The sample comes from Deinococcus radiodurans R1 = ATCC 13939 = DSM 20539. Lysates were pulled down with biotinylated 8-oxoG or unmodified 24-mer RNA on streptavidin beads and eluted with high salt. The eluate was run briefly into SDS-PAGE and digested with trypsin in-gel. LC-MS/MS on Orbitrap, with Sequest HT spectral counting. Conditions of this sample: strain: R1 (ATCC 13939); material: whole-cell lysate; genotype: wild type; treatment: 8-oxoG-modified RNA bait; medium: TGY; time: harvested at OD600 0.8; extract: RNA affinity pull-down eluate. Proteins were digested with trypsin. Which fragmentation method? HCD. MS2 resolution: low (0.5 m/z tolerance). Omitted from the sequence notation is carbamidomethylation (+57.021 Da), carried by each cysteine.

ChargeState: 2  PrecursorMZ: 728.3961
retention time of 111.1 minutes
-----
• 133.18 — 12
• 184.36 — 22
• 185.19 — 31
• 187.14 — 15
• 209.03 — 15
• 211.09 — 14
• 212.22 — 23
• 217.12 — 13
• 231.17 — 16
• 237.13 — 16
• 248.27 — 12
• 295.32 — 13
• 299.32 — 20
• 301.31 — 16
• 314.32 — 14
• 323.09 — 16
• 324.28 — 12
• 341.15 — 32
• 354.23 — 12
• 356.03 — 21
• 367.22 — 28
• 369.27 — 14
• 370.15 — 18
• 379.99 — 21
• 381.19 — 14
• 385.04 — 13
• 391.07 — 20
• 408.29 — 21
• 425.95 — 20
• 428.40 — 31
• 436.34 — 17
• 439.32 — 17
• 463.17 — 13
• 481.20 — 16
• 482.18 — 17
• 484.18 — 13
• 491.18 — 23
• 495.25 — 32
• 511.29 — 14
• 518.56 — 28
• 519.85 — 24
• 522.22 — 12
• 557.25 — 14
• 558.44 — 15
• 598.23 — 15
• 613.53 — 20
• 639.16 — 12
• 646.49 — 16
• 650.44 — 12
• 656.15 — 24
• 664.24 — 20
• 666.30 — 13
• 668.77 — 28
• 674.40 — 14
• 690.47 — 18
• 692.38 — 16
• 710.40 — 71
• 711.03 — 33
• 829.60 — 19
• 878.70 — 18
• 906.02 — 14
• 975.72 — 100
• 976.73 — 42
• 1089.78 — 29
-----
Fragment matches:
b_3-NH3: 237.13
b_4: 367.22
b_5: 481.20
y_4: 522.22
y_8: 878.70
y_9: 975.72
y_9 isotope: 976.73
y_10: 1089.78
Assignment: [Gln->pyro-Glu]-QAALNPAATLFEVK (fairly confident)
PTMs: cyclisation to pyroglutamate on the N-terminus
Molecular formula: C67H106N16O20
Calculated mass: 1454.7769 Da
Backbone bonds with an ion: 4 of 13
Protein: Chaperone protein DnaK (dnaK, Q9RY23)
Position in protein: 56-69
Neutral mass: 1454.778 Da